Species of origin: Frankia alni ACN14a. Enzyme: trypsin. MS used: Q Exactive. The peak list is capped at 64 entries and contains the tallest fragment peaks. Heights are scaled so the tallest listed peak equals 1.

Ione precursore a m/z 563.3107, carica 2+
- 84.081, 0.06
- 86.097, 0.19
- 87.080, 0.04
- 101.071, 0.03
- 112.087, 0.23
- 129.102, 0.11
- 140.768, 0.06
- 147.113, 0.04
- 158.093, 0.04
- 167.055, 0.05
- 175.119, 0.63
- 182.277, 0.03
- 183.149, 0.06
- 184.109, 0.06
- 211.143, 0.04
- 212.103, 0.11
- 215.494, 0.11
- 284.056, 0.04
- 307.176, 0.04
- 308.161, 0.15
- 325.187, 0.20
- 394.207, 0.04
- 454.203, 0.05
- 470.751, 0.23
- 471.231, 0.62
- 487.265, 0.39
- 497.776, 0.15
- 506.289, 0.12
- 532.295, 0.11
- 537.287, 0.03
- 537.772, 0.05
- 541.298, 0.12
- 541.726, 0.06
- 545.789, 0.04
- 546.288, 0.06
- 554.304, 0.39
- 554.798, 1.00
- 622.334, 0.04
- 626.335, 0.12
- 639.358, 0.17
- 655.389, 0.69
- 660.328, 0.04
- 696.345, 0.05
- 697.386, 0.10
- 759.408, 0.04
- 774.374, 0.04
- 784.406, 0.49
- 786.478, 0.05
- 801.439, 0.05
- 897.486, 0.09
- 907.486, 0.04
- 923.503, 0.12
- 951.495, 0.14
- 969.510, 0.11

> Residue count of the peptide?
11 residues in total.

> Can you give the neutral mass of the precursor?
The expression (m/z − 1.00728) × 2 evaluates to 1124.607 Da.

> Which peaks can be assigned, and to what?
y1 +R (175.12), y5 (487.27), y8 +SAR (801.44), y10++ +PI (506.29), b2 +NP (212.10), b3 +I (325.19), b6 +SAR (639.36), b10 (951.50), y1-NH3 (158.09), y6-NH3 (626.34), y8-NH3 (784.41), y9-NH3 (897.49), y10-NH3++ (497.78), b3-H2O (307.18), b3-NH3 (308.16), b4-H2O (394.21), b6-NH3 (622.33), a2 (184.11), a10 (923.50), precursor-H2O++ (554.30), precursor-NH3++ (554.80), int PI-CO (183.15), int PI (211.14), immonium L/I (86.10), immonium R-NH3 (112.09)

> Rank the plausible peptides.
NPISARPGGTR (0.98)
Looks chimeric with: RAQDPQLAAR [z=2] - b4 (471.23), y6 (655.39), b6 (696.35), y9 (969.51)